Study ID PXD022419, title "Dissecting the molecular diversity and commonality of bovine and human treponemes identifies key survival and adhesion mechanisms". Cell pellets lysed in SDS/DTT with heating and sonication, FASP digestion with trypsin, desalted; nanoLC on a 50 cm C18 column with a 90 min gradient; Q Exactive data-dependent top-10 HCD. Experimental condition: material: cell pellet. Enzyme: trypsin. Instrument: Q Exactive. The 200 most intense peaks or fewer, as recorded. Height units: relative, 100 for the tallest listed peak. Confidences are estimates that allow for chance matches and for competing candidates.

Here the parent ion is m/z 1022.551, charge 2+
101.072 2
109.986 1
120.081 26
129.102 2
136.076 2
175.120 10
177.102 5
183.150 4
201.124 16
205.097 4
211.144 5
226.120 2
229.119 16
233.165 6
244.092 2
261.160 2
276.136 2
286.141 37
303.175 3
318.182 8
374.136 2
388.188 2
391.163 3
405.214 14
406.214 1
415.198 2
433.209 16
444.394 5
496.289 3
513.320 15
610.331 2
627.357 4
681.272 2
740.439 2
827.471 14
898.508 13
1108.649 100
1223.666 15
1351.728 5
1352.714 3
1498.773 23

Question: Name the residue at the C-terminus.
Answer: R (arginine).

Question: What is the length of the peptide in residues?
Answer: It contains 18 residues.

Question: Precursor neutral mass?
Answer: Neutral mass: 2043.087 Da; formula: (m/z − 1.00728) × 2.

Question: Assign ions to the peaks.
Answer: 101.072: imm. Q | 120.081: imm. F | 175.120: y1 | 177.102: internal GF-CO | 183.150: internal PL-CO | 201.124: a2 | 205.097: internal GF | 211.144: internal PL | 229.119: b2 | 233.165: internal FI-CO | 244.092: internal QD | 261.160: internal FI | 276.136: internal FQ | 286.141: b3 | 303.175: y2 | 318.182: internal IGF | 391.163: internal FQD | 405.214: a4 | 406.214: a4+i | 415.198: b4-H2O | 433.209: b4 | 496.289: y4-NH3 | 513.320: y4 | 610.331: y5-NH3 | 627.357: y5 | 740.439: y6 | 827.471: y7 | 898.508: y8 | 1108.649: y10 | 1223.666: y11 | 1351.728: y12 | 1498.773: y13

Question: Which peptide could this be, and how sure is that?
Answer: {"DIGFIFQDPLASLNPLQR": "99%"}